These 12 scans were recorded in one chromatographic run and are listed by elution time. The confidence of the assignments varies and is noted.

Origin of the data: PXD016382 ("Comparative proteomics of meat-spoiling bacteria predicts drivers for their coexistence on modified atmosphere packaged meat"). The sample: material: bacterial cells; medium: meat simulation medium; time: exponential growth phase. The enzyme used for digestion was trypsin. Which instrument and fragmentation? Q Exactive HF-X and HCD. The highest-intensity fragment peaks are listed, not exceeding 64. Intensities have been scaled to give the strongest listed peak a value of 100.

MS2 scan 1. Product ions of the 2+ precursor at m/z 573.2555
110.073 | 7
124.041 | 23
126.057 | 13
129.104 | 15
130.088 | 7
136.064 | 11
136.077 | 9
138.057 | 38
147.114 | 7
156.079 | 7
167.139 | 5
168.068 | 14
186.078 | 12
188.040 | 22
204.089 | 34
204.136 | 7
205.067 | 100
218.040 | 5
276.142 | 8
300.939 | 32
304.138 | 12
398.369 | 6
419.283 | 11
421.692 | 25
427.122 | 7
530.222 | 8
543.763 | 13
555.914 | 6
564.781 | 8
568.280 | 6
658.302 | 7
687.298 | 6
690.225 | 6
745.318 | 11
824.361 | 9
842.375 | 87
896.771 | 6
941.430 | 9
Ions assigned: 156.079: y1 +H | 530.222: y5 | 745.318: y8 +SGA | 842.375: y9 +P | 421.692: y9^2 | 941.430: y10 +V | 205.067: b2 +GM[Oxidation] | 304.138: b3 +V | 824.361: y9-18 | 276.142: a3 | 110.073: imm H
Proposed peptide: GM[Oxidation]VPSGASTGEH, probability 85%
Calculated mass: 1144.4819 Da
Share of listed intensity explained: 46%
Neutral mass: 1144.496 Da
Peptide ends: one end was not made by the enzyme

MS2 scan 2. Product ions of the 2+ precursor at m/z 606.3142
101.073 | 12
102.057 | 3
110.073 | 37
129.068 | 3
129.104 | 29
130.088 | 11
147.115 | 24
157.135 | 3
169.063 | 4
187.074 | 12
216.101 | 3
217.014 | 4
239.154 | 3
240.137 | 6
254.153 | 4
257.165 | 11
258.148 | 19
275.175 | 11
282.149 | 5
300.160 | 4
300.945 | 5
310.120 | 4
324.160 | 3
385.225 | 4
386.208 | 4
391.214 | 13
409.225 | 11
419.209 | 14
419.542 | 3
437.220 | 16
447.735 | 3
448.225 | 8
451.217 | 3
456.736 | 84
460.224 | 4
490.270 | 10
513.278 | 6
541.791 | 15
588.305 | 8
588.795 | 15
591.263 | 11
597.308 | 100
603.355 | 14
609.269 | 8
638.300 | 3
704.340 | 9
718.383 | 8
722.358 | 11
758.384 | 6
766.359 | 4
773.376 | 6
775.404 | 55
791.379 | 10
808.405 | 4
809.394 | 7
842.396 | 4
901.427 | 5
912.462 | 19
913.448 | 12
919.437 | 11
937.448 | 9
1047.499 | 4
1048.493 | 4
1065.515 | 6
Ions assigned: 147.115: y1 +K | 275.175: y2 +Q | 490.270: y4 +SQ | 603.355: y5 +L | 718.383: y6 +D | 775.404: y7 +G | 912.462: y8 +H | 456.736: y8^2 | 513.278: y9^2 +I | 541.791: y10^2 +G | 187.074: b2 +EG | 300.160: b3 +I | 437.220: b4 +H | 609.269: b6 +GD | 722.358: b7 +L | 809.394: b8 +S | 937.448: b9 +Q | 1065.515: b10 +Q | 129.104: y1-18 | 130.088: y1-17 | 257.165: y2-18 | 258.148: y2-17 | 385.225: y3-18 | 386.208: y3-17 | 758.384: y7-17 | 447.735: y8-18^2 | 448.225: y8-17^2 | 169.063: b2-18 | 282.149: b3-18 | 419.209: b4-18 | 591.263: b6-18 | 704.340: b7-18 | 791.379: b8-18 | 919.437: b9-18 | 460.224: b9-18^2 | 1047.499: b10-18 | 1048.493: b10-17 | 102.057: a1 | 409.225: a4 | 597.308: parent-18^2 | 216.101: internal-SQ | 310.120: internal-HGD | 101.073: imm Q | 110.073: imm H
Proposed peptide: EGIHGDLSQQK, probability 99%
Calculated mass: 1210.5942 Da
Share of listed intensity explained: 85%
Neutral mass: 1210.614 Da
Peptide ends: one end was not made by the enzyme

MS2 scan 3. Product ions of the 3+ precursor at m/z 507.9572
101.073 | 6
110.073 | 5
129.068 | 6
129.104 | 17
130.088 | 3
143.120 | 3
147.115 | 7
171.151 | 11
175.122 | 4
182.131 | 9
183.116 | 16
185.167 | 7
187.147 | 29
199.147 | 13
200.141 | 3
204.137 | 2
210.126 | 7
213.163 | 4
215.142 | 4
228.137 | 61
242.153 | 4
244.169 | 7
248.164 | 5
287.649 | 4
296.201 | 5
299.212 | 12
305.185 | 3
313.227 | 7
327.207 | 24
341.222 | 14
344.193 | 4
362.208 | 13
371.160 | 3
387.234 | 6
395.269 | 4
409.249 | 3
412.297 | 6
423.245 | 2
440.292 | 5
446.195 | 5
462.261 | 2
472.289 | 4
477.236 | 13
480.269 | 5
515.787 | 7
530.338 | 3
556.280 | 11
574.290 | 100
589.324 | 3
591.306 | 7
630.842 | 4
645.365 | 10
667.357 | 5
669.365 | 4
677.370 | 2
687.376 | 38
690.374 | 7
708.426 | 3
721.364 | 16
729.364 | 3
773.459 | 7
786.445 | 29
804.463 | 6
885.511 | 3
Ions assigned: 147.115: y1 +K | 244.169: y2 +P | 677.370: y6 | 228.137: b2 +IN | 708.426: b6 | 423.245: b7^2 +H | 480.269: b8^2 +N | 515.787: b9^2 +A | 589.324: b10^2 +F | 129.104: y1-18 | 130.088: y1-17 | 327.207: y3-18 | 210.126: b2-18 | 630.842: b11-18^2 | 200.141: a2 | 101.073: imm Q | 110.073: imm H
Proposed peptide: INRPQVHNAFTPK, probability 99%
Calculated mass: 1520.8212 Da
Share of listed intensity explained: 26%
Neutral mass: 1520.850 Da
Peptide ends: one end was not made by the enzyme

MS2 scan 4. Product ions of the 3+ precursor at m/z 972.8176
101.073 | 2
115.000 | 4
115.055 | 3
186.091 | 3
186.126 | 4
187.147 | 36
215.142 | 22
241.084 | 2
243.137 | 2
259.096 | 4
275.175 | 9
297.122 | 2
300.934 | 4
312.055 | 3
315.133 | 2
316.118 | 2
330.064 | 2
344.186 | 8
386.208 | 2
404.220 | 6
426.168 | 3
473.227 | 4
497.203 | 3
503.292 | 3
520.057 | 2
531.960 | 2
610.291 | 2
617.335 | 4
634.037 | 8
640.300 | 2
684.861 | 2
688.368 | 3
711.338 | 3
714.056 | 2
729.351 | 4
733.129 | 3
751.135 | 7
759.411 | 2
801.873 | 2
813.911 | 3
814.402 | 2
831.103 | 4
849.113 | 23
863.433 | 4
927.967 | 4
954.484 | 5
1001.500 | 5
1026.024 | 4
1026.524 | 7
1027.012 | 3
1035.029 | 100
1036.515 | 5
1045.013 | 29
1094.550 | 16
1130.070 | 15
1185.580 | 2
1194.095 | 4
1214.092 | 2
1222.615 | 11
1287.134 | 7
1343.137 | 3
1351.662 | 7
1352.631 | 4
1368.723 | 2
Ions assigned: 275.175: y2 +K[Carbamidomethyl]A | 404.220: y3 +E | 503.292: y4 +V | 617.335: y5 +N | 688.368: y6 +A | 759.411: y7 +A | 1368.723: y13 | 684.861: y13^2 | 813.911: y15^2 +EE | 863.433: y16^2 +V | 927.967: y17^2 +E | 1001.500: y18^2 +F | 1045.013: y19^2 +S | 1094.550: y20^2 +V | 1130.070: y21^2 +A | 1194.095: y22^2 +Q | 1222.615: y23^2 +G | 1287.134: y24^2 +E | 1351.662: y25^2 +E | 215.142: b2 +TL | 344.186: b3 +E | 473.227: b4 +E | 729.351: b7 +GQA | 386.208: y3-18 | 1036.515: y19-17^2 | 1185.580: y22-17^2 | 1214.092: y23-17^2 | 1343.137: y25-17^2 | 640.300: b6-18 | 711.338: b7-18 | 187.147: a2 | 186.091: internal-GQ | 241.084: internal-EE-18 | 243.137: internal-LE | 259.096: internal-EE | 297.122: internal-EGQ-18 | 315.133: internal-EGQ | 316.118: internal-EEG | 101.073: imm Q
Proposed peptide: TLEEGQAVSFEVEEGNRGPQAANVEK[Carbamidomethyl]A, probability 70%
Neutral mass: 2915.431 Da

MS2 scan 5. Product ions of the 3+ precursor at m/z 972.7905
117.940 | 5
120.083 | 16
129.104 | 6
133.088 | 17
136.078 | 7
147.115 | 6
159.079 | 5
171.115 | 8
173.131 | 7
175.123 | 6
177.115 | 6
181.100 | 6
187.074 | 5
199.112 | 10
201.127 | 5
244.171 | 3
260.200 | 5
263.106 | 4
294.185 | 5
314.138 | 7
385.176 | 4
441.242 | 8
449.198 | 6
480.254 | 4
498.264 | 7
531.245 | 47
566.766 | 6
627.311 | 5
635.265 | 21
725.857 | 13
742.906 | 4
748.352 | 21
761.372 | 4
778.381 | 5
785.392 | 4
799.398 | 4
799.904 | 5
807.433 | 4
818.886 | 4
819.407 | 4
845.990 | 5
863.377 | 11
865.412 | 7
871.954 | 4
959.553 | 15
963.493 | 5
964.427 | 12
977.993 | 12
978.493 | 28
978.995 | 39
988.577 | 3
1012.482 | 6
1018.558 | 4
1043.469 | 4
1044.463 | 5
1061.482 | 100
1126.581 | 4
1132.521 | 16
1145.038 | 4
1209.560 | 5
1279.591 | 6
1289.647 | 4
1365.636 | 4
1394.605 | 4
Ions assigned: 175.123: y1 +R | 449.198: y3 +NC[Carbamidomethyl] | 635.265: y5 +GE | 748.352: y6 +L | 863.377: y7 +D | 964.427: y8 +T | 1061.482: y9 +P | 531.245: y9^2 | 1132.521: y10 +A | 566.766: y10^2 | 1279.591: y11 +F | 1394.605: y12 +D | 1145.038: y20^2 | 1209.560: y21^2 +E | 187.074: b2 +GE | 385.176: b4 +PT | 498.264: b5 +L | 627.311: b6 +E | 761.372: b14^2 | 818.886: b15^2 +D | 1043.469: y9-18 | 1044.463: y9-17 | 480.254: b5-18 | 159.079: a2 | 171.115: internal-LG | 181.100: internal-PT-18 | 199.112: internal-PT | 263.106: internal-FD | 314.138: internal-PTD | 441.242: internal-EPTL | 120.083: imm F | 136.078: imm Y
Proposed peptide: GEPTLELNDKGGYFDFAPTDLGENC[Carbamidomethyl]R with an M+1 precursor, probability 99%
Calculated mass: 2914.3080 Da
Share of listed intensity explained: 60%
Neutral mass: 2915.350 Da (M+1 peak)

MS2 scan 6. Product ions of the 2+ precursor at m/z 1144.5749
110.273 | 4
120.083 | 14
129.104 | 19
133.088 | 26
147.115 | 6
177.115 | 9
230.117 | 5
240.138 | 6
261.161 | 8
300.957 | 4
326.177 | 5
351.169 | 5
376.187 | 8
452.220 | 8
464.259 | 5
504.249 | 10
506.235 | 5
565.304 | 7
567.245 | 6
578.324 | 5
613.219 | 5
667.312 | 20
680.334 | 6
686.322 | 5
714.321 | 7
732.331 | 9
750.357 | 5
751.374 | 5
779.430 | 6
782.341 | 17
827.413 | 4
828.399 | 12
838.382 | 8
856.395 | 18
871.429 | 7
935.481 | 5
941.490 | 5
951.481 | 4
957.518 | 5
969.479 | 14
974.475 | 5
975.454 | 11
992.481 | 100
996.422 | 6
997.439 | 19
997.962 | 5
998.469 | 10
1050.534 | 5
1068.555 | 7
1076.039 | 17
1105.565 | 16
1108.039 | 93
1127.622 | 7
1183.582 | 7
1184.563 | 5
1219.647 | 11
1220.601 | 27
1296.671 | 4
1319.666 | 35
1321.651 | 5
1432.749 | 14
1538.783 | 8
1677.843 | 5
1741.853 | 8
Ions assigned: 147.115: y1 +K | 261.161: y2 +N | 376.187: y3 +D | 504.249: y4 +Q | 667.312: y5 +Y | 782.341: y6 +D | 992.481: y8 +PI | 1105.565: y9 +I | 1220.601: y10 +D | 1319.666: y11 +V | 1432.749: y12 +I | 506.235: b5 | 856.395: b9 | 969.479: b10 +I | 1068.555: b11 +V | 1183.582: b12 +D | 1296.671: b13 +I | 129.104: y1-18 | 974.475: y8-18 | 975.454: y8-17 | 838.382: b9-18 | 951.481: b10-18 | 1050.534: b11-18 | 828.399: a9 | 941.490: a10 | 326.177: internal-DIP | 351.169: internal-N[Ammonia-loss]GPV | 732.331: internal-PIDYQD | 120.083: imm F
Proposed peptide: AAFDTN[Ammonia-loss]GPVIVDIPIDYQDNK, probability 70%
Neutral mass: 2287.135 Da

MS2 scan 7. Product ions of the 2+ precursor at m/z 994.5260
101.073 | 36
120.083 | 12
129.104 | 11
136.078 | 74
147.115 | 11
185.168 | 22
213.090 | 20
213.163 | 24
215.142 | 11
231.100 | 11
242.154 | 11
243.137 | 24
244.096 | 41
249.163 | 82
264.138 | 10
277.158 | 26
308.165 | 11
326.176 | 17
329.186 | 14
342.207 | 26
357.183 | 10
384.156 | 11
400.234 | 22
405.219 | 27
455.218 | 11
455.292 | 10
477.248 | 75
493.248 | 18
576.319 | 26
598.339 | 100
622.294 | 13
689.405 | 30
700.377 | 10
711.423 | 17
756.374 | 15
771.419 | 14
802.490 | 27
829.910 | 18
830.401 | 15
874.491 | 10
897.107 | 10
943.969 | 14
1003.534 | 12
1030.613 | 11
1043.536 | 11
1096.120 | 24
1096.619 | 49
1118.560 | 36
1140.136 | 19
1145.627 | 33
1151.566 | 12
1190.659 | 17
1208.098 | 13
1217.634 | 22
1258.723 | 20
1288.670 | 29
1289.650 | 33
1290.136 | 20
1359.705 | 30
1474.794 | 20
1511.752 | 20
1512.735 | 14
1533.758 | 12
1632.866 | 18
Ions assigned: no ion series assigned
Proposed peptide: none found
Neutral mass: 1987.037 Da

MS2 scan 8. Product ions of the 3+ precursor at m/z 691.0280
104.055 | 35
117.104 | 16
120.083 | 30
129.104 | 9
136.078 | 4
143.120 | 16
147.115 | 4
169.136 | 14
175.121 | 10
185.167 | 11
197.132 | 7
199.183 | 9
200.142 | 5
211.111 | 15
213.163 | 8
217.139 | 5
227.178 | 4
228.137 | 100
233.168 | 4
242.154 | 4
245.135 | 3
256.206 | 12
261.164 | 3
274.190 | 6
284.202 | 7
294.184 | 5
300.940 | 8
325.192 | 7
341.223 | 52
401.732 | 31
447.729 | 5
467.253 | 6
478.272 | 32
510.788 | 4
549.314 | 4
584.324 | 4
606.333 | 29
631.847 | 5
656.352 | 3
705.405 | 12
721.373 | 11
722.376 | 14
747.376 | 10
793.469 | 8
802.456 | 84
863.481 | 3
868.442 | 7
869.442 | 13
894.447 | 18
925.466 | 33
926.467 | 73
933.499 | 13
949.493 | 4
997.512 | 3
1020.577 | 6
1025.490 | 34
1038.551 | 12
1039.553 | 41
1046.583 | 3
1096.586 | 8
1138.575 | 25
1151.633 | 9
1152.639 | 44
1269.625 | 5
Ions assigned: 147.115: y1 +K | 294.184: y2 +F | 478.272: y4 +PS | 549.314: y5 +A | 606.333: y6 +G | 705.405: y7 +V | 802.456: y8 +P | 401.732: y8^2 | 933.499: y9 +M | 467.253: y9^2 | 1046.583: y10 +I | 747.376: b6 | 894.447: b7 +F | 447.729: b7^2 | 1025.490: b8 +M | 1138.575: b9 +I | 1269.625: b10 +M | 129.104: y1-18 | 325.192: b3-18 | 228.137: internal-VGA | 104.055: imm M | 120.083: imm F
Proposed peptide: KVDFQEFMIMPVGAPSFK, probability 99%
Calculated mass: 2070.0318 Da
Share of listed intensity explained: 49%
Neutral mass: 2070.062 Da
Peptide ends: one end was not made by the enzyme

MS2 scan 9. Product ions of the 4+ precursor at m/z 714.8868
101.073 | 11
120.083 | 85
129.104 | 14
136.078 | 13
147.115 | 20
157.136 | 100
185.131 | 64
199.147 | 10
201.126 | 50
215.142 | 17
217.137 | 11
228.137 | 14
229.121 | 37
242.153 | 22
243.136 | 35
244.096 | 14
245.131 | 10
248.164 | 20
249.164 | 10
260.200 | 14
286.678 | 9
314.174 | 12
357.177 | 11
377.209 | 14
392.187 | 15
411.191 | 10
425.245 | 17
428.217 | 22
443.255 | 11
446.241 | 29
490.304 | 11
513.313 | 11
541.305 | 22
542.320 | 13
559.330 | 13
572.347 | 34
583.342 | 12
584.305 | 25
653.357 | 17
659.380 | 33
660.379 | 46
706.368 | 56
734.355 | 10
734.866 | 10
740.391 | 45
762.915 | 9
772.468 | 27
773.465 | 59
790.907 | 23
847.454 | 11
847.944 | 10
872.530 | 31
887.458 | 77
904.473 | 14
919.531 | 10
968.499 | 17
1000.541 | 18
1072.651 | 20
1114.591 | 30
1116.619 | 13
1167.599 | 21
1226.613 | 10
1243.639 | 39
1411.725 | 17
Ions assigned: 147.115: y1 +K | 572.347: y5 | 286.678: y5^2 | 659.380: y6 +S | 772.468: y7 +L | 919.531: y8 +F | 790.907: b15^2 | 847.454: b16^2 +I | 904.473: b17^2 +N | 968.499: b18^2 +Q | 129.104: y1-18 | 101.073: a2 | 120.083: imm F | 136.078: imm Y | 660.379: y6 M+1 | 773.465: y7 M+1
Proposed peptide: AGFDVIELHGAHGYLINQFLSPLTNK with an M+2 precursor, probability 85%
Calculated mass: 2853.4814 Da
Share of listed intensity explained: 28%
Neutral mass: 2855.518 Da (M+2 peak)

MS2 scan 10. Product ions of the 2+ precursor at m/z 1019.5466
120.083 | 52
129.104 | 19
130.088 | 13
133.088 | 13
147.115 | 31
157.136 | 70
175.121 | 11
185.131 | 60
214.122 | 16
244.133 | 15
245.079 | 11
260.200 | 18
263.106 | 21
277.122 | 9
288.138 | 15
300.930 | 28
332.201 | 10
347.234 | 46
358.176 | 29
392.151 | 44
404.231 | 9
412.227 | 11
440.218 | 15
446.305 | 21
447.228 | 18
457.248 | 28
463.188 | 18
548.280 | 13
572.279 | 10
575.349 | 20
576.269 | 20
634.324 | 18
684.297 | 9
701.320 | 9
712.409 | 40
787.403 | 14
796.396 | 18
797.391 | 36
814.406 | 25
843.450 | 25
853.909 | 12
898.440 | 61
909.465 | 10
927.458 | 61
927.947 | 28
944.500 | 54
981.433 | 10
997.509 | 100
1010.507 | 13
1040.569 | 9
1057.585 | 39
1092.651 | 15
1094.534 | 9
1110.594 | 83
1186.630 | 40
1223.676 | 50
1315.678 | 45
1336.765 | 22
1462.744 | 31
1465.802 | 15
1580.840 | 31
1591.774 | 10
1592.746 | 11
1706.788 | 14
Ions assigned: 175.121: y1 +R | 404.231: y4 +SAA | 634.324: y6 +TE | 797.391: y7 +Y | 898.440: y8 +T | 997.509: y9 +V | 1110.594: y10 +I | 1223.676: y11 +L | 1336.765: y12 +L | 1465.802: y13 +E | 1580.840: y14 +D | 244.133: b3 +SGV | 358.176: b4 +N | 457.248: b5 +V | 572.279: b6 +D | 701.320: b7 +E | 814.406: b8 +L | 1040.569: b10 +LI | 440.218: b5-17 | 684.297: b7-17 | 796.396: b8-18
Proposed peptide: SGVNVDELLIVTYTESAAR with an M+1 precursor, probability 99%
Calculated mass: 2036.0426 Da
Share of listed intensity explained: 36%
Neutral mass: 2037.079 Da (M+1 peak)

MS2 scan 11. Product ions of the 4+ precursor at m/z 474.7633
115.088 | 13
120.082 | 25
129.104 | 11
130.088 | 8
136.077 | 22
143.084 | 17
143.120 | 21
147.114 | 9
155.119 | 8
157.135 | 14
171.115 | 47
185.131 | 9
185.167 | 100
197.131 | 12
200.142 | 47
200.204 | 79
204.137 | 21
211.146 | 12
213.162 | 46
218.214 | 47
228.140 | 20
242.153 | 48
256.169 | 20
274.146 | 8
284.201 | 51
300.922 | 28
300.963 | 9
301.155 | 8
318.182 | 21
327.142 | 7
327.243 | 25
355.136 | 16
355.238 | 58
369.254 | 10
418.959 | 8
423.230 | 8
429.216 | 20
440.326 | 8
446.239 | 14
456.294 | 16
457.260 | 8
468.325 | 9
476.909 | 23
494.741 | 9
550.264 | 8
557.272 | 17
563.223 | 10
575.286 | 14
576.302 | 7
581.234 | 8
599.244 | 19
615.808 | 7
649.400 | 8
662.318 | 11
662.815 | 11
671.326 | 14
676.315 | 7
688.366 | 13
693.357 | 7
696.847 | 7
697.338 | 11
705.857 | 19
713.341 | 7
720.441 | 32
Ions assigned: 147.114: y1 +K | 204.137: y2 +G | 318.182: y3 +N | 446.239: y4 +Q | 599.244: y5 +E[Cation:Al] | 494.741: y8^2 +YIL | 615.808: y10^2 +LE | 213.162: b2 +IV | 284.201: b3 +A | 355.238: b4 +A | 468.325: b5 +L | 129.104: y1-18 | 130.088: y1-17 | 301.155: y3-17 | 429.216: y4-17 | 581.234: y5-18 | 550.264: y9-18^2 | 705.857: y12-18^2 | 185.167: a2 | 327.243: a4 | 440.326: a5 | 242.153: internal-VAA | 256.169: internal-AAL | 136.077: imm Y
Proposed peptide: IVAALPTLEYILEQNGK with an aluminium ion in place of three protons (+23.958 Da); the site is not settled, probability 45%; else IVAALPTIEYILEQNGK with an aluminium ion in place of three protons (+23.958 Da) (unlocalised), probability 45%
Neutral mass: 1895.024 Da

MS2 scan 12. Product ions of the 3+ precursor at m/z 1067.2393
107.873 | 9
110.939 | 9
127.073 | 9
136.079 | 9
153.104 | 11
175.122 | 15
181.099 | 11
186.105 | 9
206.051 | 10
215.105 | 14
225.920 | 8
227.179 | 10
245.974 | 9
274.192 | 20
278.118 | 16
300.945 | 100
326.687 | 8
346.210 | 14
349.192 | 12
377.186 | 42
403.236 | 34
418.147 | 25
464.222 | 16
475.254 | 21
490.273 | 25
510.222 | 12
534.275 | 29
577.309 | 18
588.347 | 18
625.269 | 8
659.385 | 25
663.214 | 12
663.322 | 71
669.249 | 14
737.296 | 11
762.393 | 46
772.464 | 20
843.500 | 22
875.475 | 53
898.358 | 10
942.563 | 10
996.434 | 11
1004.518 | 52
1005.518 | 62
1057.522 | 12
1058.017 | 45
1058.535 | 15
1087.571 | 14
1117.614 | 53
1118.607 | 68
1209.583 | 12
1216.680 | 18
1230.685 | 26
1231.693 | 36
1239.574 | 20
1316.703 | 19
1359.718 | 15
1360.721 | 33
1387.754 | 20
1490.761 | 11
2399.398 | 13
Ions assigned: 346.210: y3 +AQK | 475.254: y4 +E | 588.347: y5 +I | 659.385: y6 +A | 772.464: y7 +L | 843.500: y8 +A | 942.563: y9 +V | 1316.703: y13 | 1387.754: y14 +A | 278.118: b3 +GGY | 377.186: b4 +V | 490.273: b5 +I | 577.309: b6 +S | 349.192: a4 | 136.079: imm Y
Proposed peptide: GGYVISPQDGDQPTGILIATGSEVALAIEAQK with an M+1 precursor, probability 90%
Calculated mass: 3197.6456 Da
Share of listed intensity explained: 21%
Neutral mass: 3198.696 Da (M+1 peak)